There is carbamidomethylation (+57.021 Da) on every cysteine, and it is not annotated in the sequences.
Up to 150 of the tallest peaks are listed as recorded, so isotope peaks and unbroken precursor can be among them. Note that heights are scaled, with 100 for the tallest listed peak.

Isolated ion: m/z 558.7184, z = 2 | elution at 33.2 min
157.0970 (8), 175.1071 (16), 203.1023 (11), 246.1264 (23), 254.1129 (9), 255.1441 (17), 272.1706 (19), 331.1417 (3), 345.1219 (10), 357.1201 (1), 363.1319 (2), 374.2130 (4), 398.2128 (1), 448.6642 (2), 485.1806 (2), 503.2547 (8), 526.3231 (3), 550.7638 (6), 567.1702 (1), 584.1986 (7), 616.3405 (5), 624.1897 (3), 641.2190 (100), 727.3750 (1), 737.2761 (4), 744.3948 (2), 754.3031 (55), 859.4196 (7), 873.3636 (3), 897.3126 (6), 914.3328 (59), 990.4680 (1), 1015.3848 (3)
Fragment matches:
* 754.3031 = y6
* 914.3328 = y7 +C
* 1015.3848 = y8 +T
* 203.1023 = b2 +TT
* 363.1319 = b3 +C
* 737.2761 = y6-NH3
* 897.3126 = y7-NH3
* 448.6642 = y7-H2O(2+)
* 345.1219 = b3-H2O
* 175.1071 = a2
Best hit: TTCCASCTR (good, 90%)
Formula: C39H69N15O17S3 | Bonds covered: 3 of 8 | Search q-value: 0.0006 | Precursor neutral mass: 1115.422 Da

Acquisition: The analysed material came from Salmo salar. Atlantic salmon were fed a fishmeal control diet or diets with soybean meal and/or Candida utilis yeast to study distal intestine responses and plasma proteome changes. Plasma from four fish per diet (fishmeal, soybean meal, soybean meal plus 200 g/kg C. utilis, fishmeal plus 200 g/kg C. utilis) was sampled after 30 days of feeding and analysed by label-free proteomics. Protease for the digest: trypsin. The peptides were measured on Q Exactive.